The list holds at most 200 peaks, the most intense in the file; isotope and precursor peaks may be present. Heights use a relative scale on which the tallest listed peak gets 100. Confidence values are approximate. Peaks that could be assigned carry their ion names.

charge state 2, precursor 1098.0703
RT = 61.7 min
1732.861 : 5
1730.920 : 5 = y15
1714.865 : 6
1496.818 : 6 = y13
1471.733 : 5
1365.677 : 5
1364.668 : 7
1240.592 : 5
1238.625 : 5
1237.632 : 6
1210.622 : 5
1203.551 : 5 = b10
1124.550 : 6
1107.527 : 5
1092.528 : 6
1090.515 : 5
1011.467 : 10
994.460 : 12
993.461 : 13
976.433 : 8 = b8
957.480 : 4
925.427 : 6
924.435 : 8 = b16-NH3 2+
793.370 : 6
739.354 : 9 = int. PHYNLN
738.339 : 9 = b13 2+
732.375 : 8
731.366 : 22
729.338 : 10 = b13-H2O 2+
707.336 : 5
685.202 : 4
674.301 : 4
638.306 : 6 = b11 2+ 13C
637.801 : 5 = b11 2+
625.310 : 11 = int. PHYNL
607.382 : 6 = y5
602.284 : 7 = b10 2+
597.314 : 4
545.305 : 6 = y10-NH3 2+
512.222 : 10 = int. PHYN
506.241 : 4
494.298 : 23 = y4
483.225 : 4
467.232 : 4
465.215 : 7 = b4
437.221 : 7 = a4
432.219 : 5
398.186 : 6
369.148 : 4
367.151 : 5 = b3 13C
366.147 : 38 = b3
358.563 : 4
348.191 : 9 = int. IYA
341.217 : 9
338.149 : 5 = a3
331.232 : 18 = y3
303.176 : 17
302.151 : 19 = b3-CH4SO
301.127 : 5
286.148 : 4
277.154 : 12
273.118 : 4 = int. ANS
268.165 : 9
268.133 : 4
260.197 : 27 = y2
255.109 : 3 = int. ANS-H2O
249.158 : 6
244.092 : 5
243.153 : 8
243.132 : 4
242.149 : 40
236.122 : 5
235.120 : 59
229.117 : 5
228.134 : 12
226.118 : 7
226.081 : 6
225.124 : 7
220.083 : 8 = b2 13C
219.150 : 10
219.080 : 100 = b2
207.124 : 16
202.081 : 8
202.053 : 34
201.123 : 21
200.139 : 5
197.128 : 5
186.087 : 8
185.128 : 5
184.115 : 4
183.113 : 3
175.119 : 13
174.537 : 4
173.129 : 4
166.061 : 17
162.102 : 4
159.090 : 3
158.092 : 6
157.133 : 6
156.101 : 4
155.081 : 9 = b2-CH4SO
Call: AM(ox)FVPHYNLNANSIIYALK
Confidence: low
Alternatives: AM(ox)FVPHYNLNANSILYALK (low)
Observed mass: 2194.126 Da

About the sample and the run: Cleavage enzyme: trypsin. Method used for fragmentation: HCD.